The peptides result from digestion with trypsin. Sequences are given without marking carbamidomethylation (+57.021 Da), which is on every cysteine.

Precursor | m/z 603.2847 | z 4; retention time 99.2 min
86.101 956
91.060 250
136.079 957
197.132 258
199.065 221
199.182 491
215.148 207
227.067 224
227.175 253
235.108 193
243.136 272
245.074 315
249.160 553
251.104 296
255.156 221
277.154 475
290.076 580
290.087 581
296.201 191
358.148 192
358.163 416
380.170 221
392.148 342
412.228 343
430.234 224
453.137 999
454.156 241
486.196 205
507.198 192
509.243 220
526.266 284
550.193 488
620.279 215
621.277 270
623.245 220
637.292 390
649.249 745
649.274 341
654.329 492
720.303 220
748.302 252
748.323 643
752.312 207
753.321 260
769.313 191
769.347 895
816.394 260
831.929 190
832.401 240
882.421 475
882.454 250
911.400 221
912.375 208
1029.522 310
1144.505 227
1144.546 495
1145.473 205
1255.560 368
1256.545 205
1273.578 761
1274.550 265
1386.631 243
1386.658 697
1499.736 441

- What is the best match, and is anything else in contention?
  1. CEYPVVYLIEDFIDQNHQK	0.99

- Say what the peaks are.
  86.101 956 ?
91.060 250 ?
136.079 957 ?
197.132 258 ?
199.065 221 ?
199.182 491 ?
215.148 207 ?
227.067 224 internal ED-H2O
227.175 253 internal LI
235.108 193 ?
243.136 272 ?
245.074 315 internal ED
249.160 553 internal YL-CO
251.104 296 ?
255.156 221 ?
277.154 475 internal YL
290.076 580 b2
290.087 581 ?
296.201 191 ?
358.148 192 ?
358.163 416 ?
380.170 221 ?
392.148 342 ?
412.228 343 y3
430.234 224 ?
453.137 999 b3
454.156 241 ?
486.196 205 ?
507.198 192 ?
509.243 220 y4-NH3
526.266 284 y4
550.193 488 b4
620.279 215 ?
621.277 270 ?
623.245 220 ?
637.292 390 y10++
649.249 745 ?
649.274 341 b5
654.329 492 y5
720.303 220 ?
748.302 252 ?
748.323 643 b6
752.312 207 ?
753.321 260 ?
769.313 191 ?
769.347 895 y6
816.394 260 ?
831.929 190 ?
832.401 240 ?
882.421 475 ?
882.454 250 y7
911.400 221 b7
912.375 208 ?
1029.522 310 y8
1144.505 227 ?
1144.546 495 y9
1145.473 205 ?
1255.560 368 y10-H2O
1256.545 205 y10-NH3
1273.578 761 y10
1274.550 265 ?
1386.631 243 ?
1386.658 697 y11
1499.736 441 y12

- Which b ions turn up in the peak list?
  b2, b3, b4, b5, b6 and b7.

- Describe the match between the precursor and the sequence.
  A theoretical m/z of 603.2901 puts the error at -8.9 ppm.